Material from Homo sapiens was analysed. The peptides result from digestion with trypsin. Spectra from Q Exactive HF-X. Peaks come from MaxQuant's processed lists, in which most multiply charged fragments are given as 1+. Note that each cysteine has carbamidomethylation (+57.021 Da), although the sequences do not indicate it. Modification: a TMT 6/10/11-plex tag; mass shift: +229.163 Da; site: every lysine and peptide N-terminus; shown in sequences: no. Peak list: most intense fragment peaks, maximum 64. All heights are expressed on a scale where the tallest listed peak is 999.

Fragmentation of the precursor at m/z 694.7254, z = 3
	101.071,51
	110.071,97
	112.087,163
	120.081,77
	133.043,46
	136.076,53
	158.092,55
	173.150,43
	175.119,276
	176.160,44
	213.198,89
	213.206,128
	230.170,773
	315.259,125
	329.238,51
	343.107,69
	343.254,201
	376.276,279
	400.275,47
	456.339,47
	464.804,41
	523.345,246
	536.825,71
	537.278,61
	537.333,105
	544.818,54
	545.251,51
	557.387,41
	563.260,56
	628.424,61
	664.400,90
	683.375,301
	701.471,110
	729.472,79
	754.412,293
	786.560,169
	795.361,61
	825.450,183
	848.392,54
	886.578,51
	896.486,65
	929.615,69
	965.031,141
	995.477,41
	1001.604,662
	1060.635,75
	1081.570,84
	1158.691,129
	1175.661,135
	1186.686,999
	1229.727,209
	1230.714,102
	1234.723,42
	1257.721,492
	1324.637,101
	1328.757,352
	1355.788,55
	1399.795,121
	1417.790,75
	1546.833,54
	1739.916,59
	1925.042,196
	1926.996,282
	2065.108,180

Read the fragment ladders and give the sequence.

Given a precursor m/z of 694.7254 and a charge of 3+, the neutral mass equals 2081.154 Da.

y series (read from the C-terminus; start 19.018, water plus a proton):
y1 376.276: +357.258 = K(+229.16)
y2 523.345: +147.069 = F
y3 683.375: +160.030 = C(+57.02)
y4 754.412: +71.037 = A
y5 825.450: +71.038 = A
y6 896.486: +71.036 = A
y8 1081.570: +185.084 = tentatively A + N, or G + Q, order unknown
y? 1739.916: +658.346 = an unassigned stretch
Last y ion to MH+: 342.25 = L/I with the terminal +229.16

b series, reading in from the N-terminus, initial value a proton (1.007):
b1 343.254: +342.247 = L/I with the terminal +229.16
b? 886.578: +543.324 = tentatively K(+229.16) + W, order unknown
b? 1001.604: +115.026 = D
b? 1186.686: +185.082 = tentatively A + N, or G + Q, order unknown
b? 1257.721: +71.035 = A
b? 1328.757: +71.036 = A
b? 1399.795: +71.038 = A
Mass difference, last b ion to MH+ minus H2O: 664.36 = an unassigned stretch

From these steps alone: L(543.324 Da)D(185.082 Da)AAACFK. Mass does not tell L from I, so L stands for either.

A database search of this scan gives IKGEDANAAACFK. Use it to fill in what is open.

K(+229.16)GE accounts for the 543.324 gap (calc. 543.322).
AN accounts for the 185.082 gap (calc. 185.080).
The whole peptide comes to 2081.155 Da, against 2081.154 measured.

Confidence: confident
Fragment matches: imm F (120.081); imm C(cam) (133.043); intact tag (230.170); a1 (315.259); b1 (343.254); y1 (376.276); y2 (523.345); b6²⁺ (536.825); y3 (683.375); y4 (754.412); y5 (825.450); b4 (886.578); y6 (896.486); b5 (1001.604); y8 (1081.570); a7 (1158.691); b7 (1186.686); a8 (1229.727); b8 (1257.721); b9 (1328.757); b10 (1399.795); y12 (1739.916)